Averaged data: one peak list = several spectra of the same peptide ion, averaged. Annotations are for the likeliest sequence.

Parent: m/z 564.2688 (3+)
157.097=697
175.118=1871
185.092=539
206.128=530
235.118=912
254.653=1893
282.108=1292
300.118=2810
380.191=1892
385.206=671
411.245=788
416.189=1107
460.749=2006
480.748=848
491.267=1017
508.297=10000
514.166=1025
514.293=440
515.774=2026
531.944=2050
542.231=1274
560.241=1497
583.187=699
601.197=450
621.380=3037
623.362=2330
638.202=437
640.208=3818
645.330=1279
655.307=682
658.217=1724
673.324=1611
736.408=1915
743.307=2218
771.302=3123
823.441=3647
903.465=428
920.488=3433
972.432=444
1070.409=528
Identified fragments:
* 175.118 = y1 +R
* 411.245 = y3 +HV
* 206.128 = y3^2+
* 508.297 = y4 +P
* 254.653 = y4^2+
* 621.380 = y5 +I
* 736.408 = y6 +D
* 823.441 = y7 +S
* 920.488 = y8 +P
* 460.749 = y8^2+
* 514.166 = b3 +[iTRAQ4plex]-SS[Phospho]D
* 601.197 = b4 +S
* 658.217 = b5 +G
* 771.302 = b6 +L
* 1070.409 = b9 +PSD
* 491.267 = y4-17
* 903.465 = y8-17
* 416.189 = b3-98
* 583.187 = b4-18
* 560.241 = b5-98
* 640.208 = b5-18
* 673.324 = b6-98
* 972.432 = b9-98
* 743.307 = a6
* 157.097 = int. PS-28
* 185.092 = int. PS
* 235.118 = int. PH
* 282.108 = int. PSD-18
* 300.118 = int. PSD
Best match: [iTRAQ4plex]-SS[Phospho]DSGLPSDIPHVR [likely] / [iTRAQ4plex]-S[Phospho]SDSGLPSDIPHVR [long shot]
The peaks do not settle the modification site.
Protein match: Trem-like transcript 1 protein (Treml1, Q8K558); Protein's organism: Mus musculus

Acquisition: Taxonomy: Mus musculus. Note that fragmentation was by HCD.